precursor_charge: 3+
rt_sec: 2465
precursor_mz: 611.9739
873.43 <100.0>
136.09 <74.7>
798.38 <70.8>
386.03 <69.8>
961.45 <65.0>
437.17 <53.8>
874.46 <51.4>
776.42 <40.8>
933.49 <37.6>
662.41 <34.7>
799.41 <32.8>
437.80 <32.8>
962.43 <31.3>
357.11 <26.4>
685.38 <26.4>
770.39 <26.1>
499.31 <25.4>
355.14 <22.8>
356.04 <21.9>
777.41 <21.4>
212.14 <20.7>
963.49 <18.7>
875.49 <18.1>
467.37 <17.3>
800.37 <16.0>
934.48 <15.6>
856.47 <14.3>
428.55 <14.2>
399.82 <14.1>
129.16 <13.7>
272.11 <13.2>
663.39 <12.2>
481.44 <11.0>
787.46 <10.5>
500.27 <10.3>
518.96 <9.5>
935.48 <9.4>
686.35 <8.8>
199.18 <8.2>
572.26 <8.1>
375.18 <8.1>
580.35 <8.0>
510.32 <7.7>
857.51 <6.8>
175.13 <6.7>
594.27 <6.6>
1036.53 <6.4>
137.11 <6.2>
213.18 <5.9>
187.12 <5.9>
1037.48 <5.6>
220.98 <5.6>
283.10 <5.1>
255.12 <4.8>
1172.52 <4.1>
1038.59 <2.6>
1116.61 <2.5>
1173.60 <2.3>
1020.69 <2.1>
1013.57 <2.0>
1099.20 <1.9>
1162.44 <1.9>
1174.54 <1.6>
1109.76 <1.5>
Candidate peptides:
#1 MERPNGLYPNYLNPR - 99%
Modified residues: none | Calculated mass: 1832.8992 Da | Cleavages seen: 10 of 14 | Taxon: Mus musculus | Precursor neutral mass: 1832.900 Da | Order not shown by the fragments: M1-E2, R3-G6
Assigned peaks:
| m/z | ion |
|---|---|
| 136.09 | imm Y |
| 175.13 | y1 |
| 255.12 | y2-NH3 |
| 272.11 | y2 |
| 386.03 | y3 |
| 399.82 | b7^2 |
| 437.17 | y7^2 |
| 481.44 | b8^2 |
| 499.31 | y4 |
| 500.27 | y4+i |
| 518.96 | y8^2 |
| 662.41 | y5 |
| 663.39 | y5+i |
| 685.38 | b6 |
| 686.35 | b6+i |
| 776.42 | y6 |
| 777.41 | y6+i |
| 787.46 | y13^2 |
| 798.38 | b7 |
| 799.41 | b7+i |
| 856.47 | y7-NH3 |
| 857.51 | y7-NH3+i |
| 873.43 | y7 |
| 874.46 | y7+i |
| 961.45 | b8 |
| 962.43 | b8+i |
| 1036.53 | y8 |
| 1172.52 | b10 |
| 1173.60 | b10+i |

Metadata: Sampled organism(s): Mus musculus. Experimental condition: strain: C57BL/6; material: jejunum enterocytes. Enzyme used for proteolysis: trypsin. The fragments were produced by HCD. Fragment tolerance: 0.5 m/z.